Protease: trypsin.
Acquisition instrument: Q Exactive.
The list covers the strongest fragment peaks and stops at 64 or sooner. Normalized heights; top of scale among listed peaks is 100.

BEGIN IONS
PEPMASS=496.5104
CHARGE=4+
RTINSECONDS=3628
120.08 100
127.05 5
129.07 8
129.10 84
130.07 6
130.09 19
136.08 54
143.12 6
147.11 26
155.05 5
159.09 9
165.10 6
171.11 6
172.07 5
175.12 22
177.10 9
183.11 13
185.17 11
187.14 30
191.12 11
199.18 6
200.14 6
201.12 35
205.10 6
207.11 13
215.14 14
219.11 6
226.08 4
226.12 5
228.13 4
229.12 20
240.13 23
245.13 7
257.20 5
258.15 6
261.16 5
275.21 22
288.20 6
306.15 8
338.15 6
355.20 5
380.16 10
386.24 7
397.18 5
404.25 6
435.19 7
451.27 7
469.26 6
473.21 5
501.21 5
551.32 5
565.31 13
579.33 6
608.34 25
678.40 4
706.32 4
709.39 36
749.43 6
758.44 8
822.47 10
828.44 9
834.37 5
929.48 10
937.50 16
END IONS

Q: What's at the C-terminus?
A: Lysine, K.

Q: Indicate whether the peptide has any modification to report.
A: Modifications to report: none.

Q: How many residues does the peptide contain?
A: A total of 17 residues.

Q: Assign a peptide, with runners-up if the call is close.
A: NGNKYEQVLDITGFEKK (confidence 99%)

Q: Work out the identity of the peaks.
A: 120.08: imm(F), 129.10: y1-18, 130.09: y1-17, 136.08: imm(Y), 147.11: y1, 155.05: b2-17, 172.07: b2, 177.10: internal-GF-28, 187.14: internal-IT-28, 200.14: internal-QV-28, 201.12: internal-LD-28, 205.10: internal-GF, 215.14: internal-IT, 228.13: internal-QV, 229.12: internal-LD, 240.13: internal-EK-18, 257.20: y2-18, 258.15: internal-EK, 275.21: y2, 306.15: internal-TGF, 355.20: y6^2, 386.24: y3-18, 397.18: b4-17, 404.25: y3, 435.19: internal-TGFE, 469.26: y8^2, 551.32: y4, 608.34: y5, 706.32: b6, 709.39: y6, 822.47: y7, 834.37: b7, 937.50: y8

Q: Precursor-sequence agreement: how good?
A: +0.8 ppm, based on a calculated m/z of 496.5100.

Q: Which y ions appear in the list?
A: y1, y2, y3, y4, y5, y6, y7 and y8.

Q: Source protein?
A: Uncharacterized protein (TDE_2779, Q73IZ8), residues 92 to 108.

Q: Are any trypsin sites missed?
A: Cleavage was missed after K4 and K16, for a total of 2.